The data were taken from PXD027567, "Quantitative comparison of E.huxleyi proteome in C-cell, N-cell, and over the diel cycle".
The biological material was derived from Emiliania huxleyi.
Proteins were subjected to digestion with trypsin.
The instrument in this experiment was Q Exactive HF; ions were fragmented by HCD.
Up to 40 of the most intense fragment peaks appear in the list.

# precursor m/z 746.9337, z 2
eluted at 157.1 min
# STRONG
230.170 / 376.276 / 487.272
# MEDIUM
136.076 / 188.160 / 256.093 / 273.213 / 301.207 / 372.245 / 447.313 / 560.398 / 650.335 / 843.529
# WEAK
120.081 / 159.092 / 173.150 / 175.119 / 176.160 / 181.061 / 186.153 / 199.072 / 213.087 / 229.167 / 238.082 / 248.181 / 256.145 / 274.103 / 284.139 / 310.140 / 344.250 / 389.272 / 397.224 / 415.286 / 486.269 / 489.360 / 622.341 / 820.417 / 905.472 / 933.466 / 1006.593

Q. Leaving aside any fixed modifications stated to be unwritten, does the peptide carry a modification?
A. Yes. Present: a TMT 6/10/11-plex tag on the N-terminus and a TMT 6/10/11-plex tag on K9.

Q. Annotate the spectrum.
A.
  136.076 immonium Y
  159.092 immonium W
  230.170 whole tag
  256.145 internal-PW-CO
  273.213 a1
  284.139 internal-PW
  301.207 b1
  344.250 a2
  372.245 b2
  376.276 y1
  397.224 internal-PWL
  447.313 y2
  487.272 b3
  560.398 y3
  622.341 a4
  650.335 b4
  843.529 y5
  905.472 a6
  933.466 b6
  1006.593 y6

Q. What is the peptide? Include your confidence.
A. (+229.16)-AADYPWLAK(+229.16)
Estimated confidence: very high

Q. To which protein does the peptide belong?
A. Uncharacterized protein (EMIHUDRAFT_463191, R1F3K2), residues 47 to 55 (other genes whose proteins hold it: 2).

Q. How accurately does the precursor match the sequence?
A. We calculate m/z 746.9318, so the error is +2.5 ppm.

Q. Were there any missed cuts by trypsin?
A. None were missed.